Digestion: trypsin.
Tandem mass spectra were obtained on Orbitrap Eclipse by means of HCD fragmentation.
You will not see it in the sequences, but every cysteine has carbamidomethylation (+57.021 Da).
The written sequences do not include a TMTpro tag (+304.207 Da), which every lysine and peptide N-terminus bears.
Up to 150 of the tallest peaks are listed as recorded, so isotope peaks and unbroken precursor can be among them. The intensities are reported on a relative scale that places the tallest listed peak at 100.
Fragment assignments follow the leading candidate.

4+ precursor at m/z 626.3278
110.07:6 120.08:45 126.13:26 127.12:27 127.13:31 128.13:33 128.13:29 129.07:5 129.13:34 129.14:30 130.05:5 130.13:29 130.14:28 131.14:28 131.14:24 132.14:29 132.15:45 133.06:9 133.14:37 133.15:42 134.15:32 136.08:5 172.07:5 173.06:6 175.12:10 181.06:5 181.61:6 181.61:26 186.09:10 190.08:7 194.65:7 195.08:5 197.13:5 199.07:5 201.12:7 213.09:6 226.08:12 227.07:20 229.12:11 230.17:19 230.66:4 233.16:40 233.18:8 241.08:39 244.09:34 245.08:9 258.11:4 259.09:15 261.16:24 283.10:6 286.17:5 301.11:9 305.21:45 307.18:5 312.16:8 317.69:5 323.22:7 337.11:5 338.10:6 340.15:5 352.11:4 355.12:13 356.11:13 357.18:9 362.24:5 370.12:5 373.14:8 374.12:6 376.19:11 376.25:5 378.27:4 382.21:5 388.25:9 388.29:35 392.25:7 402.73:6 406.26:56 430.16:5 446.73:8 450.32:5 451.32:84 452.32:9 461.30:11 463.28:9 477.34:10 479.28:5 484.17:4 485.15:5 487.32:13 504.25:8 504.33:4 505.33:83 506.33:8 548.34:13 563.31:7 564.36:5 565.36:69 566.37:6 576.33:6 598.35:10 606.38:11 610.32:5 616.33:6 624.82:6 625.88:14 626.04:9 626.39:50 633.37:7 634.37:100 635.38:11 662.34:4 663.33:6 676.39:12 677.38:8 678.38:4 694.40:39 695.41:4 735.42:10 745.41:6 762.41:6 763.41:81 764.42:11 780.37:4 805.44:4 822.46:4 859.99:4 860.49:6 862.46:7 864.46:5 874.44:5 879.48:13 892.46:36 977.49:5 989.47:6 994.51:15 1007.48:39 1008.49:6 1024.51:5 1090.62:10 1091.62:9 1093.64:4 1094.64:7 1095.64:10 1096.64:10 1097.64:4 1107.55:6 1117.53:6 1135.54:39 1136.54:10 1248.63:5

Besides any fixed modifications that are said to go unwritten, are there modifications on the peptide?
The answer is no.

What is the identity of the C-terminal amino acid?
Lysine, K.

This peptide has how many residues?
16 residues in total.

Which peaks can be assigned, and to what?
634.37 = b3, 451.32 = y1, 505.33 = b2, 763.41 = b4, 565.36 = y2, 406.26 = b1, 132.15 = tag reporter, 305.21 = whole tag, 120.08 = imm F, 133.15 = tag reporter, 233.16 = int IF-CO, 1007.48 = b6, 1135.54 = b7, 241.08 = int EE-H2O, 694.40 = y3, 133.14 = tag reporter, 892.46 = b5, 244.09 = int DQ, 129.13 = tag reporter, 128.13 = tag reporter, 134.15 = tag reporter, 127.13 = tag reporter, 129.14 = tag reporter, 130.13 = tag reporter, 128.13 = tag reporter, 132.14 = tag reporter, 131.14 = tag reporter, 130.14 = tag reporter, 127.12 = tag reporter, 126.13 = tag reporter, 131.14 = tag reporter, 261.16 = int IF, 227.07 = int ED-H2O, 259.09 = int EE, 994.51 = y6, 487.32 = b2-H2O, 356.11 = int EED-H2O, 355.12 = int EDQ-H2O, 879.48 = y5, 548.34 = y2-NH3, 676.39 = y3-H2O, 376.19 = int FLD, 229.12 = int VE, 764.42 = b4 iso1, 606.38 = a3, 635.38 = b3 iso1, 186.09 = int GQ, 735.42 = a4, 1136.54 = b7 iso1, 477.34 = a2, 357.18 = int DQI, 245.08 = int ED, 301.11 = int DGQ, 452.32 = y1 iso1, 373.14 = int EDQ, 506.33 = b2 iso1, 677.38 = y3-NH3, 504.25 = int DQIF, 201.12 = int VE-CO, 862.46 = y5-NH3, 1117.53 = b7-H2O, 745.41 = b4-H2O, 989.47 = b6-H2O, 402.73 = y4-H2O(2+), 1008.49 = b6 iso1, 566.37 = y2 iso1, 374.12 = int EED, 1107.55 = a7, 173.06 = int DG, 864.46 = a5, 977.49 = y6-NH3, 430.16 = int DGQE, 1248.63 = b8, 874.44 = b5-H2O, 258.11 = int QE, 822.46 = y4, 678.38 = y3-NH3 iso1, 695.41 = y3 iso1, 805.44 = y4-NH3, 378.27 = a1

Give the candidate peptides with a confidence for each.
#1 TVEEEDQIFLDGQENK 0.99

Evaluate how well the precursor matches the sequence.
Expected m/z 626.3268; deviation +1.5 ppm.

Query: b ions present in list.
b1, b2, b3, b4, b5, b6, b7 and b8.